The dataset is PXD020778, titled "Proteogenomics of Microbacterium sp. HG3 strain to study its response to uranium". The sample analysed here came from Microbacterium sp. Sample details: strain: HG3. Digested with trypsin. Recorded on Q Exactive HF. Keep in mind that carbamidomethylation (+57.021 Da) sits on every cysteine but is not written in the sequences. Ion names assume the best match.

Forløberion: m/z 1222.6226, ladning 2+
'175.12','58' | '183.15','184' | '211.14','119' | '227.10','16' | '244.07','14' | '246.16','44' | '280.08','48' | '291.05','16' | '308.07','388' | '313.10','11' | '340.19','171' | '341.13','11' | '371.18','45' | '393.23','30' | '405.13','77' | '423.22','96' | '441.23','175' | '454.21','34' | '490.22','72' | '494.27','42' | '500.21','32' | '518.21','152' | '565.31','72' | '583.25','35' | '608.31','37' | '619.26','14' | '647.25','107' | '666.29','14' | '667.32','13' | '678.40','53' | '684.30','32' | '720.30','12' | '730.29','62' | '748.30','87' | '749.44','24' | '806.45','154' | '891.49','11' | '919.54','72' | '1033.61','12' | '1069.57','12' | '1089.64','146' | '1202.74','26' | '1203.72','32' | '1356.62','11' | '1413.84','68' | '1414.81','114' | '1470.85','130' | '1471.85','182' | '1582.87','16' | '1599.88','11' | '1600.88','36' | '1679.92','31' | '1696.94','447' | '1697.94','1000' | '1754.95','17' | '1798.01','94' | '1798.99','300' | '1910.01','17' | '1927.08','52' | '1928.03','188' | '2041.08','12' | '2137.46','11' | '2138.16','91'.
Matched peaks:
  175.12 y1 +R
  246.16 y2 +A
  393.23 y3 +F
  494.27 y4 +T
  565.31 y5 +A
  678.40 y6 +L
  749.44 y7 +A
  806.45 y8 +G
  919.54 y9 +I
  1089.64 y11 +GL
  1413.84 y14 +PNI
  1470.85 y15 +G
  1599.88 y16 +E
  1696.94 y17 +P
  308.07 b2 +M[+15.9949]C
  405.13 b3 +P
  518.21 b4 +I
  647.25 b5 +E
  748.30 b6 +T
  1582.87 y16-NH3
  1679.92 y17-NH3
  1910.01 y19-NH3
  244.07 b2-CH4SO
  341.13 b3-CH4SO
  454.21 b4-CH4SO
  583.25 b5-CH4SO
  684.30 b6-CH4SO
  730.29 b6-H2O
  280.08 a2
  490.22 a4
  619.26 a5
  720.30 a6
  183.15 int(PI-CO)
  211.14 int(PI)
  227.10 int(PE)
  340.19 int(PIE)
  371.18 int(CPI)
  441.23 int(PIET)
  608.31 int(PEGPNI)
  1471.85 y15 M+1
ID: M[+15.9949]CPIETPEGPNIGLIGALATFAR
Estimated probability: 99%
Molecular formula: C107H174N28O33S2; Matched intensity: 61%; Bond coverage: 18 of 22; Measured neutral mass: 2443.231 Da